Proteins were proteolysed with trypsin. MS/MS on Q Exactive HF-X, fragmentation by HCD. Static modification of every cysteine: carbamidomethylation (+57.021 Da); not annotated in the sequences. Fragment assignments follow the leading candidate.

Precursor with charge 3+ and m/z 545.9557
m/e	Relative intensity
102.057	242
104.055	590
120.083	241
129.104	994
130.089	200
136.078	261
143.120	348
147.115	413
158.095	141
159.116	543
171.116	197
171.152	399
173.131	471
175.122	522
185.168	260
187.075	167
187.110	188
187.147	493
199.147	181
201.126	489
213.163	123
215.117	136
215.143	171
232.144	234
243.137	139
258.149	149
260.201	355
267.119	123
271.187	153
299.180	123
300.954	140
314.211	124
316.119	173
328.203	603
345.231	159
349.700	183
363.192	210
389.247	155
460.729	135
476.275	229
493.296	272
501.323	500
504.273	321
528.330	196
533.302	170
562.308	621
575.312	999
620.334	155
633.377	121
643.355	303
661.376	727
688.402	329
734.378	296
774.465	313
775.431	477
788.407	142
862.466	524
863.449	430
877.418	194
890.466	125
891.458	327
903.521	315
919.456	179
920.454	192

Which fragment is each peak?
Imm-E	102.057
Imm-M	104.055
y1-H2O	129.104
y1-NH3	130.089
y1	147.115
y2	260.201
int. ADE	316.119
y3	389.247
y4	504.273
y5	575.312
b6	643.355
y6	688.402
y7	775.431
y8	862.466

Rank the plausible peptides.
VKQGETMSSLADELK (prob. 0.99)

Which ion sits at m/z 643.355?
The peak at m/z 643.355 is assigned to b6, which represents the first 6 residues (VKQGET), charge 1+.

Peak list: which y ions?
y1, y2, y3, y4, y5, y6, y7 and y8.

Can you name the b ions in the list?
b6.